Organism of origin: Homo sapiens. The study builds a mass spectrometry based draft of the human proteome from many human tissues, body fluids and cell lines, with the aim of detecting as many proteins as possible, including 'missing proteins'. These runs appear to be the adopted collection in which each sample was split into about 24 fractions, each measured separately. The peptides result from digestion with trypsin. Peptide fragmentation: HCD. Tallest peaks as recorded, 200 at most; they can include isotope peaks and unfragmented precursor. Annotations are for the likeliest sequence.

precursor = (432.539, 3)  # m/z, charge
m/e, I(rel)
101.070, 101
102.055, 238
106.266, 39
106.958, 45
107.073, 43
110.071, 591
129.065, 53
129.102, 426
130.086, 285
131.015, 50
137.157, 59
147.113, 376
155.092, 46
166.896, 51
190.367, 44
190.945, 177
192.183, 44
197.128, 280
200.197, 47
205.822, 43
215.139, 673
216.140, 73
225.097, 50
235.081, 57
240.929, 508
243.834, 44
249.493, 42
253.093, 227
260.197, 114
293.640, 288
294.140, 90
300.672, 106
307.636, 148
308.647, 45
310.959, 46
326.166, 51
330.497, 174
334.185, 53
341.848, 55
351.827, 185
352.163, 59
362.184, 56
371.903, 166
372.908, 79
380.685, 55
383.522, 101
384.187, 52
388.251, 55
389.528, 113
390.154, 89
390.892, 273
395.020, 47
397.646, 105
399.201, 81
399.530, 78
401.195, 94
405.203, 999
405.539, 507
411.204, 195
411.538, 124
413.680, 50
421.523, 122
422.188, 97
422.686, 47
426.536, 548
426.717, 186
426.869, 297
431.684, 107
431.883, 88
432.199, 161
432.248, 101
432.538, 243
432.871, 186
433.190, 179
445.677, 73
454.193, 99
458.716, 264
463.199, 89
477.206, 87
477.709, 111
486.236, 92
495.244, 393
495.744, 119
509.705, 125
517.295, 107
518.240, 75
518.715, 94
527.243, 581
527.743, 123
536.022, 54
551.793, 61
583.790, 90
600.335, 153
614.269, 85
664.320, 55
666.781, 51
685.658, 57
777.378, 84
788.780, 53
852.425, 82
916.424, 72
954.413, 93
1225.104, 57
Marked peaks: imm(Q) = 101.07, a1 = 102.06, imm(H) = 110.07, y1-H2O = 129.10, y1-NH3 = 130.09, y1 = 147.11, a2 = 215.14, a2 isotope = 216.14, y2 = 260.20, b5-H2O++ = 307.64, b3-H2O = 362.18, y3 = 388.25, y9+++ = 389.53, b6++ = 390.15, y6++ = 401.20, p-CH4SO+++ = 411.20, p-CH4SO+++ isotope = 411.54, p-H2O+++ = 426.54, y7-CH4SO++ = 426.72, p-H2O+++ isotope = 426.87, p+++ = 432.54, p+++ isotope = 432.87, b7-H2O++ = 445.68, y7++ = 458.72, b4-H2O = 477.21, y8-CH4SO++ = 495.24, y8-CH4SO++ isotope = 495.74, b8-H2O++ = 509.71, y4 = 517.30, y8-H2O++ = 518.24, b8++ = 518.72, y8++ = 527.24, y8++ isotope = 527.74, y9++ = 583.79, y5-CH4SO = 600.34, b5-H2O = 614.27, y7-CH4SO = 852.43, y7 = 916.42
Best candidate: EIHDHM[Oxidation]EQLK - 0.99
Modifications: oxidation on M6 | Chemical formula: C54H86N16O19S | Theoretical neutral mass: 1294.5976 Da | Bonds covered: 8 of 9 | Source protein: Nesprin-1 (SYNE1, Q8NF91) | Protein positions: 3789-3798 | Taxon: Homo sapiens | Neutral mass: 1294.595 Da | Stretches of unproven order: H5-M6